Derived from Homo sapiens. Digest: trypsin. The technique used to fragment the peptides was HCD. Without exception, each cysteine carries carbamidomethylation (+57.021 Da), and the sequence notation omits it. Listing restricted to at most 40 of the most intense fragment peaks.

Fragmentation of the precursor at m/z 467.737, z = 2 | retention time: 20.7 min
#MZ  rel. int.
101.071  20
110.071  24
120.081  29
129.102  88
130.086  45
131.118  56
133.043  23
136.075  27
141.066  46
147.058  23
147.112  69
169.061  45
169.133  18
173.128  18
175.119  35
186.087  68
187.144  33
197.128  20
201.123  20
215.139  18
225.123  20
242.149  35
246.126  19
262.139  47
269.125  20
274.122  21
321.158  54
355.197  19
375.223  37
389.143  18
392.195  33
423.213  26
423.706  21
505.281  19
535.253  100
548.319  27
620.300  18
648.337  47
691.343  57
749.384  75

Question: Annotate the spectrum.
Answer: 147.112 y1, 262.139 y2, 375.223 y3, 535.253 y4, 648.337 y5, 749.384 y6, 186.087 b2, 129.102 y1-H2O, 130.086 y1-NH3, 423.213 y7-H2O^2+, 423.706 y7-NH3^2+, 169.061 b2-NH3, 269.125 b3-H2O, 187.144 int(TL-CO), 197.128 int(TL-H2O), 215.139 int(TL), 246.126 int(LC-CO), 274.122 int(LC), 133.043 immonium C(cam)

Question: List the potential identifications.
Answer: ANTLCIDK
Est. probability: 85%
Lower-ranked matches: GQTICIDK 15%
The evidence is split between these peptides.

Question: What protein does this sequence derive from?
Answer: Tektin-5 (TEKT5, Q96M29), residues 458 to 465.

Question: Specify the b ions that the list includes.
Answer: b2.

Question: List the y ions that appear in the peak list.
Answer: y1, y2, y3, y4, y5 and y6.

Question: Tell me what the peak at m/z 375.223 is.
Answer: The peak at m/z 375.223 is the ion y3, which here means the last 3 residues (IDK), charge 1+.